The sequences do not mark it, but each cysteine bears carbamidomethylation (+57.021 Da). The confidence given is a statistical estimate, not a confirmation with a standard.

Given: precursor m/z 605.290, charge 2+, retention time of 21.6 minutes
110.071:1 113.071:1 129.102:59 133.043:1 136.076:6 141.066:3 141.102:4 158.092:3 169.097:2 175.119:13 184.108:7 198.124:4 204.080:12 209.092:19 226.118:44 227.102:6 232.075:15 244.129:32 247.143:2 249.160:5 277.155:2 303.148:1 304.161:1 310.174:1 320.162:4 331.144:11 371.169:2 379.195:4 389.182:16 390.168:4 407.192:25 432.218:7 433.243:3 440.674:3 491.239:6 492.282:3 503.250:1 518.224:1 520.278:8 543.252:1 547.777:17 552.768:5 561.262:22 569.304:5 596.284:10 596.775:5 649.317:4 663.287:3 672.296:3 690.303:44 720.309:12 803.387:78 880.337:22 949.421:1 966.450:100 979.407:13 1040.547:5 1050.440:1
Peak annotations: 966.450 [y7], 803.387 [y6], 690.303 [y5], 226.118 [b2-18], 244.129 [b2], 407.192 [b3], 561.262 [y4], 547.777 [y8^2], 389.182 [b3-18], 175.119 [y1], 596.284 [prec-18^2], 520.278 [b4], 432.218 [y3], 227.102 [b2-17], 136.076 [immonium Y], 249.160 [internal YL-28], 596.775 [prec-17^2], 390.168 [b3-17], 379.195 [a3], 649.317 [b5], 672.296 [y5-18], 492.282 [a4], 158.092 [y1-17], 277.155 [internal YL], 949.421 [y7-17], 543.252 [y4-18], 503.250 [b4-17], 304.161 [y2]
Top candidate: DKYLEEQER [confident]
Mods: none | Chemical formula: C51H80N14O20 | Calculated monoisotopic mass: 1208.5673 Da | Bonds covered: 8 of 8 | Taxon: Toxoplasma gondii | Observed mass: 1208.565 Da

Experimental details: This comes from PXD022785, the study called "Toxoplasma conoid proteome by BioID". Taxonomy: Toxoplasma gondii RH. Sample details: strain: RH Δku80 TATi; material: tachyzoites; treatment: biotin; dose: 150 µM; time: 24 h; medium: ED1 medium in human foreskin fibroblasts; extract: streptavidin pulldown. Peptides were generated by digestion with trypsin. The experiment used Q Exactive as its mass spectrometer.